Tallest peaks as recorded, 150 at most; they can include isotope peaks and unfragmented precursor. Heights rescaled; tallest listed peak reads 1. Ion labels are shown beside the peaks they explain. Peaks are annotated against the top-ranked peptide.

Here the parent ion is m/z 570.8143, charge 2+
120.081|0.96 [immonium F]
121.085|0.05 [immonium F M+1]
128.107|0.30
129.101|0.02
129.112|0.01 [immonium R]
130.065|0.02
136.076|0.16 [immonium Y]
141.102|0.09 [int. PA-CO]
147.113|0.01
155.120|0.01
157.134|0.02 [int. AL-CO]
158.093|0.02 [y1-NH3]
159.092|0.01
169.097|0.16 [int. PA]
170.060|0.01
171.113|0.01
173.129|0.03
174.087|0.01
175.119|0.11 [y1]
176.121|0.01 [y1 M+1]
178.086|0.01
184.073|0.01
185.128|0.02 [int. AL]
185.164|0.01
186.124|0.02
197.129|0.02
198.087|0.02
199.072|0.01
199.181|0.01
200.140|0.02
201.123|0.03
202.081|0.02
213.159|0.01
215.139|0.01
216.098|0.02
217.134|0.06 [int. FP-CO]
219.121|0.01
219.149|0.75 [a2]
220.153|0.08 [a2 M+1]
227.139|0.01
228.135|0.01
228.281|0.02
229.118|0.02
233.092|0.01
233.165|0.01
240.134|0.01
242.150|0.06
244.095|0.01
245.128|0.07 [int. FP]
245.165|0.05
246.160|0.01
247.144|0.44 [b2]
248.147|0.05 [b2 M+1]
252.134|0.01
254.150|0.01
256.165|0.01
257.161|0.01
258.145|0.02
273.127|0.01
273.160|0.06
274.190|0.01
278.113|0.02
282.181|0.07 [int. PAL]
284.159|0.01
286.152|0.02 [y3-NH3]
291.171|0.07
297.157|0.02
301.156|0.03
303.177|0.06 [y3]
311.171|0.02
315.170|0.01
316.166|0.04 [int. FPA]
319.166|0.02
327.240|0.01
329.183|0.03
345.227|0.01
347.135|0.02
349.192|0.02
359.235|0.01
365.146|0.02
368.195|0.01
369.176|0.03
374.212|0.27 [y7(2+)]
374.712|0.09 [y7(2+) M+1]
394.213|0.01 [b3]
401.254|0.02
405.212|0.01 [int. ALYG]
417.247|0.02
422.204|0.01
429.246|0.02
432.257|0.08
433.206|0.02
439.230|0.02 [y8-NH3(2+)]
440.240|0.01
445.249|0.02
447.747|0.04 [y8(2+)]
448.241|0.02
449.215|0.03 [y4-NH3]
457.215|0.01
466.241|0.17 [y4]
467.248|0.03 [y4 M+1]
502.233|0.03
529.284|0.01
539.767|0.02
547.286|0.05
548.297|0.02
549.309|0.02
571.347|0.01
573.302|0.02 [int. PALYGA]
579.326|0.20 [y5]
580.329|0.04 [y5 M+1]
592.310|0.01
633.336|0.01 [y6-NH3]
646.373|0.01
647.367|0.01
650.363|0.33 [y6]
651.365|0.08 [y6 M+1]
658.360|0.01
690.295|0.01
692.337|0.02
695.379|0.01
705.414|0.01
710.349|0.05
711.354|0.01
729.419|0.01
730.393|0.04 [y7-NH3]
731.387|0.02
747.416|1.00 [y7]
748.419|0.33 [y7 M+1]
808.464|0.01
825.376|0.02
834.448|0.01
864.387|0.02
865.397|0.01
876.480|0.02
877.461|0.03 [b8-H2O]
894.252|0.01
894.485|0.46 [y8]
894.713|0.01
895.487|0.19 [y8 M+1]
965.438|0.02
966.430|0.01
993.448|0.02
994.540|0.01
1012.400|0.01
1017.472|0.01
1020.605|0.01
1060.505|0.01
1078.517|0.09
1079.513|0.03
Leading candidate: FVFPALYGAR, 99%
PTMs: none | Chemical formula: C57H81N13O12 | Mass error: +1.1 ppm | Matched intensity: 74% | Protein match: Ecdysteroid 22-phosphate (eck, Q0PCR8) | Observed mass: 1139.614 Da

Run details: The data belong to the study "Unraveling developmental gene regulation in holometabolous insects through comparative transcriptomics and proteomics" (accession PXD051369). Material from Bombyx mori was analysed. Recorded for this sample: material: whole animal; time: egg, freshly laid (white); stage: egg. Enzyme used for proteolysis: trypsin. The instrument in this experiment was Orbitrap Exploris 480; ions were fragmented by HCD.